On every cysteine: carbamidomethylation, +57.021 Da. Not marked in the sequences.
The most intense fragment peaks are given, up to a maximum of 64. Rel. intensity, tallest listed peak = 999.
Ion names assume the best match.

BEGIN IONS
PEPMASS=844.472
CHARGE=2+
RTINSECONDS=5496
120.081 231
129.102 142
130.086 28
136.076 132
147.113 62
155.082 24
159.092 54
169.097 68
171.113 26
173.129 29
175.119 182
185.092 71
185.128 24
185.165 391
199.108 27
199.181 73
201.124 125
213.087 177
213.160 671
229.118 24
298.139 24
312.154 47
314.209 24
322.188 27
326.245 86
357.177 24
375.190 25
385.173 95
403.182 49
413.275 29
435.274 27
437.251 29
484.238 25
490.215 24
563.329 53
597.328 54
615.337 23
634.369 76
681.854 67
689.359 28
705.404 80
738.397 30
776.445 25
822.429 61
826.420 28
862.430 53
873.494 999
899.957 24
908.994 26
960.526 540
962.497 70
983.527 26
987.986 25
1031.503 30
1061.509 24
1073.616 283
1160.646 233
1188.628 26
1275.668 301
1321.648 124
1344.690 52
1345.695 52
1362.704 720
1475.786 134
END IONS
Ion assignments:
y1 +R 175.12
y2 +F 322.19
y3 +I 435.27
y4 +Q 563.33
y5 +A 634.37
y6 +A 705.40
y7 +A 776.45
y8 +P 873.49
y8++ 437.25
y9 +S 960.53
y10 +L 1073.62
y11 +S 1160.65
y12 +D 1275.67
y13 +S 1362.70
y13++ 681.85
y14 +I 1475.79
y14++ 738.40
b2 +VL 213.16
b3 +I 326.25
b4 +S 413.28
b6 +DS 615.34
y13-H2O 1344.69
b6-H2O 597.33
a2 185.17
internal PA 169.10
internal IS-CO 173.13
internal SP 185.09
internal IS 201.12
internal LIS 314.21
internal ISDS 403.18
imm F 120.08
y13-H2O iso1 1345.70
Call: VLISDSLSPAAAQIFR
How sure: 99%
Modifications: none | Chemical formula: C76H126N20O23 | Share of listed intensity explained: 78% | Bonds covered: 14 of 15 | Observed mass: 1686.929 Da

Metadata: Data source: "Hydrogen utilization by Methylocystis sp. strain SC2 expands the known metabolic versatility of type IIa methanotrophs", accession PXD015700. Biological source: Methylocystis hydrogenophila. Experimental condition: strain: SC2; material: cells. Digestion: trypsin. Spectra were acquired on Q Exactive.